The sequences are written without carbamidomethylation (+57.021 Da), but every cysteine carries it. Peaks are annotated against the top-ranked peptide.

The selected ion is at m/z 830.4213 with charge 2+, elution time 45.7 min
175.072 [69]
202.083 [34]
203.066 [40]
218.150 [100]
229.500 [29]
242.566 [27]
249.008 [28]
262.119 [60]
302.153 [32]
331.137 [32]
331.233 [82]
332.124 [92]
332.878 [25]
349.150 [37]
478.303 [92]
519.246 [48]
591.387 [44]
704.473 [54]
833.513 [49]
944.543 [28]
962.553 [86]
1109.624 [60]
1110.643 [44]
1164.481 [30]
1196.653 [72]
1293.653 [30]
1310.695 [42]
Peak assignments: 218.150 (y2 +AK), 331.233 (y3 +I), 478.303 (y4 +F), 591.387 (y5 +L), 704.473 (y6 +I), 833.513 (y7 +E), 962.553 (y8 +E), 1109.624 (y9 +F), 1196.653 (y10 +S), 1310.695 (y11 +N), 203.066 (b2 +DS), 944.543 (y8-H2O), 332.124 (b3-H2O), 175.072 (a2), 202.083 (int NS), 262.119 (int FN), 331.137 (int SFN-H2O), 349.150 (int SFN), 519.246 (int FEEI)
Proposed peptides: {"DSFNSFEEILFIAK": 0.99}
PTMs: none
Chemical formula: C78H114N16O24
Monoisotopic mass: 1658.8192 Da
Precursor mass error: +5.3 ppm
Share of listed intensity explained: 82%
Bonds covered: 11 of 13
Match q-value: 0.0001
Order not fixed by the main ion series: D1-S2, A13-K14

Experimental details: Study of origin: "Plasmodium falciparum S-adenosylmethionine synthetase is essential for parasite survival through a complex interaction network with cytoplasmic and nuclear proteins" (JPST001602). Sample details: organism: Plasmodium falciparum; strain: NF54; extract: streptavidin pull-down of biotinylated proteins; method: nanoLC-MS/MS Orbitrap Exploris 480 DDA positive mode. The digest was prepared with trypsin. Frag. method: HCD.